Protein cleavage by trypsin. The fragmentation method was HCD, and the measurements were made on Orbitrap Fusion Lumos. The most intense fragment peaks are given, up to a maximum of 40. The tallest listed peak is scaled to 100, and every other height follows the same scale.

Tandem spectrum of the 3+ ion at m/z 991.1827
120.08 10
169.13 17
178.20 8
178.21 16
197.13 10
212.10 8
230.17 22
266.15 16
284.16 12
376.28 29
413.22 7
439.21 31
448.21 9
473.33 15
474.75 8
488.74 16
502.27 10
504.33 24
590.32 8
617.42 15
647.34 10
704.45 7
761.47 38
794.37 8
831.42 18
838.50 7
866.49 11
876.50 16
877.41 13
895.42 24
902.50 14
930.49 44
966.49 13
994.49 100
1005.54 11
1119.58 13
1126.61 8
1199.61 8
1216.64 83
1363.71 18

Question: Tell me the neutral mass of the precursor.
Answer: 2970.526 Da [(m/z − 1.00728) × 3].

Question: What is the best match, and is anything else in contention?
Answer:
1. [TMT6plex]-GVGM[Oxidation]GM[Oxidation]TVPVSFALFPNEDGSLQK[TMT6plex] (confidence 99%)

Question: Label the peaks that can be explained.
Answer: 120.08 -> immonium F | 169.13 -> internal VP-CO | 197.13 -> internal VP | 212.10 -> internal PN | 230.17 -> whole tag | 266.15 -> internal PVS-H2O | 284.16 -> internal PVS | 376.28 -> y1 | 502.27 -> internal PVSFA | 504.33 -> y2 | 590.32 -> b4 | 617.42 -> y3 | 647.34 -> b5 | 704.45 -> y4 | 761.47 -> y5 | 794.37 -> b6 | 831.42 -> b7-CH4SO | 876.50 -> y6 | 877.41 -> b7-H2O | 895.42 -> b7 | 930.49 -> b8-CH4SO | 966.49 -> a8 | 994.49 -> b8 | 1005.54 -> y7 | 1119.58 -> y8 | 1126.61 -> b10-CH4SO | 1199.61 -> y9-NH3 | 1216.64 -> y9 | 1363.71 -> y10

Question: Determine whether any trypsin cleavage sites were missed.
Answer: No missed sites.

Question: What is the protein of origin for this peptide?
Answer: Heme-binding protein 1 (Hebp1, Q9R257), residues 73 to 96.

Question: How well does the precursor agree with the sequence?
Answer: Referenced to the computed m/z of 991.1818, the error is +0.9 ppm.